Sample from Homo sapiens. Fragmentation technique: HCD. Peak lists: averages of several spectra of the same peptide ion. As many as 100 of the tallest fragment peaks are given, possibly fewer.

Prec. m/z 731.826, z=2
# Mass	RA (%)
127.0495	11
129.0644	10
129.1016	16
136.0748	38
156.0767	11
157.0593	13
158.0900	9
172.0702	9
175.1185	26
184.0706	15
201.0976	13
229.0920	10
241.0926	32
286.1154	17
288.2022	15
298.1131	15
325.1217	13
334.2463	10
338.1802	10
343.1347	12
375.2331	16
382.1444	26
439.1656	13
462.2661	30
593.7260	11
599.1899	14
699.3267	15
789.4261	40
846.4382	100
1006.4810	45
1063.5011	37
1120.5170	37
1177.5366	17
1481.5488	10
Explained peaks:
ion	m/z
y1	175.1185
y2	288.2022
y3	375.2331
y4	462.2661
y9	789.4261
y10	846.4382
y11	1006.4810
y12	1063.5011
y13	1120.5170
y14	1177.5366
b3	172.0702
b4	229.0920
b5	286.1154
b6	343.1347
y1-NH3	158.0900
b6-H2O	325.1217
b7-H2O	382.1444
b8-H2O	439.1656
b9-H2O	599.1899
a4	201.0976
Putative IDs: {"GGGGGGGGC(cam)GGGGGVSSLR": 0.99}
Chemical formula: C54H91N23O23S
Monoisotopic mass: 1461.6379 Da
Organism: Homo sapiens
Residues the ladder does not order: G11-V15